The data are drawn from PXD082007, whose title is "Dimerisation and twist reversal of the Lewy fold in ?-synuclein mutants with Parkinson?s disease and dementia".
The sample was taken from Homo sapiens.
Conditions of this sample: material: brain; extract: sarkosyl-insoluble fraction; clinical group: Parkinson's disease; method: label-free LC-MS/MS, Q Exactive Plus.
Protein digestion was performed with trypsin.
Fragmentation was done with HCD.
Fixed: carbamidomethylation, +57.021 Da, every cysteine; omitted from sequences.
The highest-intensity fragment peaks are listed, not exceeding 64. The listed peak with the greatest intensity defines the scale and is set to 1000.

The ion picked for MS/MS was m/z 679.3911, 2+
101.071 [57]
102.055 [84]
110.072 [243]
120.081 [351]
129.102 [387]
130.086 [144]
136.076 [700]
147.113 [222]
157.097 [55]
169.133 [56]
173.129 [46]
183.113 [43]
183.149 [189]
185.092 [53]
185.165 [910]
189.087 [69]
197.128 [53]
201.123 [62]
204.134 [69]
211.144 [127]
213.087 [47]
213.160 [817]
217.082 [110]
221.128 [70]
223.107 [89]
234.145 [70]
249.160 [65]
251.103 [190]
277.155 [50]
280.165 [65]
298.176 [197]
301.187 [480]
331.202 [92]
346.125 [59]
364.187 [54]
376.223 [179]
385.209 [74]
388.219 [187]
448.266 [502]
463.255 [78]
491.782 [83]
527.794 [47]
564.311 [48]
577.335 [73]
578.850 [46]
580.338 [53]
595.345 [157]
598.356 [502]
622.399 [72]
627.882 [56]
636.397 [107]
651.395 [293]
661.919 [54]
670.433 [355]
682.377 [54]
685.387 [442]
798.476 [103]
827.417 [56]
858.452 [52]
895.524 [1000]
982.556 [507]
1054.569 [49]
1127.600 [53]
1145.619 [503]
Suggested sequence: VLYSPISPLSPGK, 99%
Modified residues: none; Formula: C64H104N14O18; Matched intensity: 78%; Cleavages seen: 10 of 12; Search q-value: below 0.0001; Precursor neutral mass: 1356.768 Da
Peak assignments: 147.11 -> y1 +K | 204.13 -> y2 +G | 301.19 -> y3 +P | 388.22 -> y4 +S | 598.36 -> y6 +PL | 685.39 -> y7 +S | 798.48 -> y8 +I | 895.52 -> y9 +P | 448.27 -> y9^2 | 982.56 -> y10 +S | 491.78 -> y10^2 | 1145.62 -> y11 +Y | 213.16 -> b2 +VL | 376.22 -> b3 +Y | 463.26 -> b4 +S | 129.10 -> y1-H2O | 130.09 -> y1-NH3 | 1127.60 -> y11-H2O | 564.31 -> y11-H2O^2 | 185.17 -> a2 | 157.10 -> internal SP-CO | 173.13 -> internal IS-CO | 183.11 -> internal IS-H2O | 183.15 -> internal PI-CO | 185.09 -> internal SP | 201.12 -> internal IS | 211.14 -> internal PI | 223.11 -> internal YS-CO | 249.16 -> internal LY-CO | 251.10 -> internal YS | 277.16 -> internal LY | 280.17 -> internal SPI-H2O | 298.18 -> internal SPI | 364.19 -> internal LYS | 385.21 -> internal SPIS | 595.35 -> internal PISPLS | 136.08 -> imm Y